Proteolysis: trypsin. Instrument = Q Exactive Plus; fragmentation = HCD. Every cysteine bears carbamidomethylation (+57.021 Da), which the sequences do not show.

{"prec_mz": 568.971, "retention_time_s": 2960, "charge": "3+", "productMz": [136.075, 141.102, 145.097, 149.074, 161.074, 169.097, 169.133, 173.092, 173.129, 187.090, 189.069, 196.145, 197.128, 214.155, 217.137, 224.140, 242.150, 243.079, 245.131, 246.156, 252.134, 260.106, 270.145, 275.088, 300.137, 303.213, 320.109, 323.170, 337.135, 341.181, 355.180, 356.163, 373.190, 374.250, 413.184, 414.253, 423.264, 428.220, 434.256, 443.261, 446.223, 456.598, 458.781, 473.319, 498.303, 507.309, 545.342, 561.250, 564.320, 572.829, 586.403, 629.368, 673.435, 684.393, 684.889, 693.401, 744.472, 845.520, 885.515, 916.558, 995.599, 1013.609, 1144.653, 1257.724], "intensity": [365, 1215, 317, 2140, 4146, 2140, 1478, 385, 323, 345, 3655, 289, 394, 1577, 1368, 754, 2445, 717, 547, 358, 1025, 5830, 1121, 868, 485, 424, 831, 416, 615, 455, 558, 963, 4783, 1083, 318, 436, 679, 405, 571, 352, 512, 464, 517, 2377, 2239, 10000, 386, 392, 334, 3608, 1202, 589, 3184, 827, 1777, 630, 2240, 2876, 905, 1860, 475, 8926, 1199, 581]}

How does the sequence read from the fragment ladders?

Taking the precursor at m/z 568.971 with its charge of 3+, we get a neutral mass of 1703.891 Da.

The y ladder begins at 19.018 (water plus a proton) and is read from the C-terminus:
y2 303.213: +284.195 = a gap consistent with K + R
y3 374.250: +71.037 = A
y4 473.319: +99.069 = V
y5 586.403: +113.084 = L/I
y6 673.435: +87.032 = S
y7 744.472: +71.037 = A
y8 845.520: +101.048 = T
y9 916.558: +71.038 = A
y10 1013.609: +97.051 = P
y11 1144.653: +131.044 = M
y12 1257.724: +113.071 = L/I
Subtract the last y ion from the whole peptide (MH+): 447.17 = residues left unassigned

For the b series, read from the N-terminus and start from a proton (1.007):
b2 189.069: +188.062 = a gap consistent with G + M, or S + T
b3 320.109: +131.040 = M
b5 561.250: +241.141 = a gap consistent with L/I + Q

b 320.109 plus y 1257.724 differs from the neutral mass plus two protons by 128.07 = Q

That gives <188.062>MQLMPATASLVA<284.195>; these steps do not settle the rest. L is written for L/I.

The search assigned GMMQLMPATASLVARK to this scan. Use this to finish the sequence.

GM accounts for the 188.062 gap (calc. 188.062).
RK accounts for the 284.195 gap (calc. 284.196).
Peptide mass: 1703.888 Da (calculated).

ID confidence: near certain
Fragment matches: y10^2+ (507.309), y10 (1013.609), internal MQ (260.106), internal MQL (373.190), a2 (161.074), b2 (189.069), y11^2+ (572.829), y6 (673.435), y8 (845.520), internal QL (242.150), y4 (473.319), y7 (744.472), y10-H2O^2+ (498.303), internal PA (169.097), y9 (916.558), y13-NH3^2+ (684.889), internal QL-CO (214.155), internal LM-CO (217.137), internal PA-CO (141.102), y5 (586.403), y11 (1144.653), internal PAT (270.145), y3 (374.250), internal PAT-H2O (252.134), b3 (320.109), y13-H2O^2+ (684.393), y8^2+ (423.264), y13^2+ (693.401), y12^2+ (629.368), y12 (1257.724), internal LM (245.131), y9^2+ (458.781), internal MPA (300.137), y10-H2O (995.599), internal PATA (341.181), y2 (303.213), b5 (561.250), internal AT (173.092), y11-NH3^2+ (564.320), internal AT-CO (145.097)